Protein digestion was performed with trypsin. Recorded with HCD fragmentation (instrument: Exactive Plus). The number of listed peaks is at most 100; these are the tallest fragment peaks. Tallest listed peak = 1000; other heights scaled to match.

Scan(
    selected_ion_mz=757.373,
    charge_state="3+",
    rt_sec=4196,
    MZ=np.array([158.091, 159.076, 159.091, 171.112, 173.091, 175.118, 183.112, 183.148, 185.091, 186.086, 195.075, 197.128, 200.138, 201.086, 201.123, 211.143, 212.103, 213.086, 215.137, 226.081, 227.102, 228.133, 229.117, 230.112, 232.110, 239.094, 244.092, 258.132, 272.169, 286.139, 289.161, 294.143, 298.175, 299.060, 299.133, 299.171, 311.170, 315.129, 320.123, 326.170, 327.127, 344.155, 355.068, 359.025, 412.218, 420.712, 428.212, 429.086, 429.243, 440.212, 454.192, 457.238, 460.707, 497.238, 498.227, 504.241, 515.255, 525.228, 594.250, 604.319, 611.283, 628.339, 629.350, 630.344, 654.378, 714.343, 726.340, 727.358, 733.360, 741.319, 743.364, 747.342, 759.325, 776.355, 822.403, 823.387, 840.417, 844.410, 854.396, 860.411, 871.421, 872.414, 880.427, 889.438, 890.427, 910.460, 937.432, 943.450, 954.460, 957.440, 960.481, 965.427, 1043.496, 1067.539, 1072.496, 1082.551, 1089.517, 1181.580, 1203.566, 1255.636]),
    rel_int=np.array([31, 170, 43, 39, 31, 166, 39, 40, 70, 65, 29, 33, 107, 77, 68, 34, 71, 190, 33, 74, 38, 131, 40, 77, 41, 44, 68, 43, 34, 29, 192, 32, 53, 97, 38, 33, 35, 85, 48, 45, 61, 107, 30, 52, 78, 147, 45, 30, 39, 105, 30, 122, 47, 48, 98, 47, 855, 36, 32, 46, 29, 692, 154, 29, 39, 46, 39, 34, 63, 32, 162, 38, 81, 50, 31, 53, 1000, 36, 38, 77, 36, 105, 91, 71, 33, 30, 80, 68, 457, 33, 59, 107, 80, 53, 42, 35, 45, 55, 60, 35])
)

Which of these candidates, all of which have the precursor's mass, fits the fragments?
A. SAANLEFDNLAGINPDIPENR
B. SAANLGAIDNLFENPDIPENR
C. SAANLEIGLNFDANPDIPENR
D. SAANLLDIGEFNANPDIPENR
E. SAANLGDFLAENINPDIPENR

Candidate E, SAANLGDFLAENINPDIPENR. Matched b and y ions: 16 for A, 13 for B, 13 for C, 13 for D and 20 for E.

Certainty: very high
Annotated peaks: 158.091 (y1-NH3); 159.076 (b2); 171.112 (internal LG); 175.118 (y1); 183.148 (internal IP-CO); 185.091 (internal PD-CO); 186.086 (internal AN); 200.138 (internal NL-CO); 201.123 (internal DI-CO); 211.143 (internal IP); 212.103 (b3-H2O); 213.086 (internal PD); 226.081 (internal EN-H2O); 227.102 (internal PE); 228.133 (internal NL); 229.117 (internal DI); 230.112 (b3); 244.092 (internal EN); 258.132 (y4++); 286.139 (internal LGD); 289.161 (y2); 299.171 (internal ANL); 315.129 (internal AEN); 320.123 (internal GDF); 326.170 (internal PDI); 327.127 (b4-NH3); 344.155 (b4); 420.712 (y7++); 428.212 (internal LAEN); 429.243 (a5); 440.212 (b5-NH3); 457.238 (b5); 497.238 (b6-NH3); 498.227 (y4-NH3); 515.255 (y4); 628.339 (y5); 726.340 (y6-NH3); 743.364 (y6); 759.325 (b8-NH3); 776.355 (b8); 822.403 (y7-H2O); 823.387 (y7-NH3); 840.417 (y7); 871.421 (b9-H2O); 872.414 (b9-NH3); 889.438 (b9); 937.432 (y8-NH3); 943.450 (b10-NH3); 954.460 (y8); 960.481 (b10); 1067.539 (y9); 1072.496 (b11-NH3); 1089.517 (b11); 1181.580 (y10); 1203.566 (b12)
Looks chimeric with: EALREAGLNQFYFEMANIR, 3+, precursor 758.04. Ions: 201.086 (b2); 604.319 (y5); 733.360 (y6); 880.427 (y7); 1043.496 (y8); 1082.551 (b10)